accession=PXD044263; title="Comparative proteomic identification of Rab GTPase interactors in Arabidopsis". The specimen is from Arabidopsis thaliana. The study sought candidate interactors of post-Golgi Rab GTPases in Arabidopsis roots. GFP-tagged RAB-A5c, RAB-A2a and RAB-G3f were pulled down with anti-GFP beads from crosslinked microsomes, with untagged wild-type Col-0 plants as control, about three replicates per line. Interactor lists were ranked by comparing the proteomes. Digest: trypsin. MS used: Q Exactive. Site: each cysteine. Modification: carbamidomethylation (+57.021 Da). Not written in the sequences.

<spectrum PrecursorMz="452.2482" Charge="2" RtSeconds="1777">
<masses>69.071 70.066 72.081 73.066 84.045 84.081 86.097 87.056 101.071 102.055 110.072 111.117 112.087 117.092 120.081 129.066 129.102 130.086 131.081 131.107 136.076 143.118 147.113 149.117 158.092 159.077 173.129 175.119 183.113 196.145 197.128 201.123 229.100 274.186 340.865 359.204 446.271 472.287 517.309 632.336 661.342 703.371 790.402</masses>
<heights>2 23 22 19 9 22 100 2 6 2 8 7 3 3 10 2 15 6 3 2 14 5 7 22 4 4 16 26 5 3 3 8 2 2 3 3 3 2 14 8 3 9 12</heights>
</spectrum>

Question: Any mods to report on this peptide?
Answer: No.

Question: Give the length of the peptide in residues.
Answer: The peptide is 9 residues long.

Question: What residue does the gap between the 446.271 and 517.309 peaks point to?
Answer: With a residue mass of 71.037, alanine (A) matches the gap of 71.038.

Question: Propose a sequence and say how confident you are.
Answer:
1. LSADAATVR (prob. 99%)

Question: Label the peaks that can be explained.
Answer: y1 175.119; y2 274.186; y4 446.271; y5 517.309; y6 632.336; y7 703.371; y8 790.402; b2 201.123; y1-NH3 158.092; b2-H2O 183.113; a2 173.129; internal-SA-CO 131.081; internal-SA 159.077; imm V 72.081; imm L/I 86.097; imm R-NH3 112.087

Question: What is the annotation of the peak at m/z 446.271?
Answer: The signal at m/z 446.271 corresponds to y4, namely the last 4 residues (ATVR), charge 1+.

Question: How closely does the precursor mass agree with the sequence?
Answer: Calculation gives m/z 452.2483, hence an error of -0.3 ppm.

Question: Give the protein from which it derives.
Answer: ABC transporter B family member 21 (ABCB21, Q9M1Q9), residues 835 to 843; the same sequence is also encoded elsewhere (other genes: 1).